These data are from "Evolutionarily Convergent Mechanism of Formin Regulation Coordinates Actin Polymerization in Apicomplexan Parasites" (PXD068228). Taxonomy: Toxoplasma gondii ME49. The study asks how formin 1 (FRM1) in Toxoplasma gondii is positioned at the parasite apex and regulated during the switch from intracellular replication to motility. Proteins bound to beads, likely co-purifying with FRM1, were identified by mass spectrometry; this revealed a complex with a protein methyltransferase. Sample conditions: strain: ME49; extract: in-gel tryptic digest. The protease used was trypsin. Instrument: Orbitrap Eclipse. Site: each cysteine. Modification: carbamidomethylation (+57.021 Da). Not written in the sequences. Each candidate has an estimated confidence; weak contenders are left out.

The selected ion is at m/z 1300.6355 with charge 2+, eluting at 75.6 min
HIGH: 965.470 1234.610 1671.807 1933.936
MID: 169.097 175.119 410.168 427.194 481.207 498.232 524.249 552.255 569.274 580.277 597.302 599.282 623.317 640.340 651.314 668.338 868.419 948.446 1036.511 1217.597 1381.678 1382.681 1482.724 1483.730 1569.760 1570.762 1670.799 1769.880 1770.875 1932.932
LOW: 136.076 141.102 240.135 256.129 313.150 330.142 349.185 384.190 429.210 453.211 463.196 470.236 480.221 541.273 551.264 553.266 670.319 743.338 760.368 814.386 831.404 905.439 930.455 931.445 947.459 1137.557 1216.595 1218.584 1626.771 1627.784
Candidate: APASGNAVYVTSTFPTAPPTASYSSR
Estimated probability: 99%
Molecular formula: C115H174N30O39
Mass error: +0.4 ppm
Bonds covered: 20 of 25
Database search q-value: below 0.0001
Source protein: Choline transporter-like protein (TGME49_220930, S8FAW6)
Protein positions: 18-43
Protein's organism: Toxoplasma gondii
Order taken from the database: A1-P2, S4-G5, P19-T20, S22-Y23
Assigned peaks: 965.470 = y9; 1234.610 = y12; 1671.807 = y16 M+1; 498.232 = b6; 1670.799 = y16; 1570.762 = y15 M+1; 948.446 = y9-NH3; 1382.681 = y13 M+1; 481.207 = b6-NH3; 569.274 = b7; 1569.760 = y15; 1381.678 = y13; 1932.932 = y18; 668.338 = b8; 1483.730 = y14 M+1; 1769.880 = y17; 1036.511 = y10; 1482.724 = y14; 868.419 = y8; 427.194 = int PASGN; 599.282 = y5; 651.314 = b8-NH3; 169.097 = b2; 1217.597 = y12-NH3; 175.119 = y1; 640.340 = a8; 670.319 = y6; 831.404 = b9; 330.142 = int ASGN; 256.129 = int PAS; 470.236 = a6; 480.221 = b6-H2O; 947.459 = y9-H2O; 541.273 = a7; 349.185 = y3; 384.190 = b5; 1137.557 = y11; 1216.595 = y24(2+); 240.135 = b3; 141.102 = a2; 136.076 = Y immonium; 551.264 = b7-H2O; 313.150 = int PASG